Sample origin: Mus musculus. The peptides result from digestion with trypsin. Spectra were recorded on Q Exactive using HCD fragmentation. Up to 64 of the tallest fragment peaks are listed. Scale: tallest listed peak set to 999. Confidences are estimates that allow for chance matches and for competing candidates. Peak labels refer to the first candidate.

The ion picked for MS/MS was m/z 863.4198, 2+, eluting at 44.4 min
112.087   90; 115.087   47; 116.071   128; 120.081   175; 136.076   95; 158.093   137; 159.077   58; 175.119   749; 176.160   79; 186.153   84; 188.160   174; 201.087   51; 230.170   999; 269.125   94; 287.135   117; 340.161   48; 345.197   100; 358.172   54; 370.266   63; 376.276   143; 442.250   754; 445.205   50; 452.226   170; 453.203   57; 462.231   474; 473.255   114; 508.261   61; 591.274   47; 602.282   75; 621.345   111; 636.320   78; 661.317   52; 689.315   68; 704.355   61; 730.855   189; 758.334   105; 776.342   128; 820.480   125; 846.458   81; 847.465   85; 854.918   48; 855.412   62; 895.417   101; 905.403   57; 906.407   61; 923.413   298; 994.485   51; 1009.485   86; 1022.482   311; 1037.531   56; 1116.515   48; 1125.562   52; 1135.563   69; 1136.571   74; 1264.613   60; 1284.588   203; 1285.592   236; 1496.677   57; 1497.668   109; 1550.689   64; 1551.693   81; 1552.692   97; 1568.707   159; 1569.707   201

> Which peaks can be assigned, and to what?
mz,ion
230.170,cleaved tag
442.250,b2
175.119,y1
462.231,y4
1022.482,b7
923.413,b6
1285.592,y11 M+1
1284.588,y11
120.081,imm(F)
158.093,y1-NH3
776.342,b5
287.135,y2-NH3
758.334,b5-H2O
895.417,a6
112.087,imm(R-NH3)
602.282,b3
1136.571,b8 M+1
1135.563,b8
689.315,b4
906.407,b6-H2O M+1
704.355,y6
1264.613,b9
159.077,internal SA
905.403,b6-H2O
1037.531,y9
358.172,y3-NH3
661.317,a4
201.087,internal AE
994.485,a7
445.205,y4-NH3
591.274,y5

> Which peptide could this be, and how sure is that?
[+229.1629]-PDC[+57.0215]SSFVIESAER [confident]

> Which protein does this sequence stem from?
Myosin-binding protein C, fast-type (Mybpc2, Q5XKE0), residues 593 to 605.

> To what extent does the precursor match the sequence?
The error is +0.5 ppm, given a calculated m/z of 863.4194.

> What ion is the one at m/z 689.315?
That's b4 at m/z 689.315, in other words the first 4 residues (PDCS), charge 1+.

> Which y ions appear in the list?
y1, y4, y5, y6, y9 and y11.